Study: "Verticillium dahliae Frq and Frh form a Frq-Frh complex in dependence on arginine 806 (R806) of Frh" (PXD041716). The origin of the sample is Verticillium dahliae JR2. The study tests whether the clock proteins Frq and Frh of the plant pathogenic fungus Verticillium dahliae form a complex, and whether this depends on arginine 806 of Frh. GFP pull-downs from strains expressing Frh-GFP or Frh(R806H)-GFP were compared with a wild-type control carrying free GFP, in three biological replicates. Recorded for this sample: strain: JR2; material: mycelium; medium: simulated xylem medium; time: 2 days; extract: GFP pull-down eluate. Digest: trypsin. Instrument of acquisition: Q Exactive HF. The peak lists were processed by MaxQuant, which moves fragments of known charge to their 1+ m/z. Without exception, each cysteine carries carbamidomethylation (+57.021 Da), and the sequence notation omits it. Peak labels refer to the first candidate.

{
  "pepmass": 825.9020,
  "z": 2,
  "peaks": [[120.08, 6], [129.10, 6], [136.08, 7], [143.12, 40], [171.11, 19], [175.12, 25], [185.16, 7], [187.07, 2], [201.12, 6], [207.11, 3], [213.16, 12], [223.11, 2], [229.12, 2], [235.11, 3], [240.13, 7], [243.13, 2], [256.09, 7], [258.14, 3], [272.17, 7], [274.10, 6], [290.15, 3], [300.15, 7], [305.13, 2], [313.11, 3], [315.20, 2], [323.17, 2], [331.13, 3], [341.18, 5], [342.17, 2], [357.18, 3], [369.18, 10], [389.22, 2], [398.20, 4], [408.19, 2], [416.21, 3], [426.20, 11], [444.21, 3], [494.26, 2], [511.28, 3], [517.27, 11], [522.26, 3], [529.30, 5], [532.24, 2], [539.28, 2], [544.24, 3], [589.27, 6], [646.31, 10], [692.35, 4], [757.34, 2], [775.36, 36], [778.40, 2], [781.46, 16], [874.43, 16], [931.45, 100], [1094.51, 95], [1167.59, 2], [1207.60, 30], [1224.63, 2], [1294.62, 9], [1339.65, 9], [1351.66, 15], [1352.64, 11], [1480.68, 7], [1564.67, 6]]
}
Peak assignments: 175.12 -> y1 +R | 290.15 -> y2 +D | 389.22 -> y3 +V | 517.27 -> y4 +Q | 646.31 -> y5 +E | 775.36 -> y6 +E | 874.43 -> y7 +V | 931.45 -> y8 +G | 1094.51 -> y9 +Y | 1207.60 -> y10 +L | 1294.62 -> y11 +S | 1351.66 -> y12 +G | 1480.68 -> y13 +E | 171.11 -> b2 +GI | 300.15 -> b3 +E | 357.18 -> b4 +G | 444.21 -> b5 +S | 757.34 -> y6-H2O | 426.20 -> b5-H2O | 539.28 -> b6-H2O | 143.12 -> a2 | 416.21 -> a5 | 187.07 -> int. EG | 201.12 -> int. SL | 229.12 -> int. VE | 240.13 -> int. GSL-H2O | 243.13 -> int. IE | 256.09 -> int. EGS-H2O | 258.14 -> int. GSL | 274.10 -> int. EGS | 136.08 -> Y immonium
Shortlist: {"GIEGSLYGVEEQVDR": "very strong"}
Theoretical neutral mass: 1649.7897 Da
Error: -0.1 ppm
Share of listed intensity explained: 76%
Neutral mass: 1649.789 Da
Stretches of unproven order: G1-I2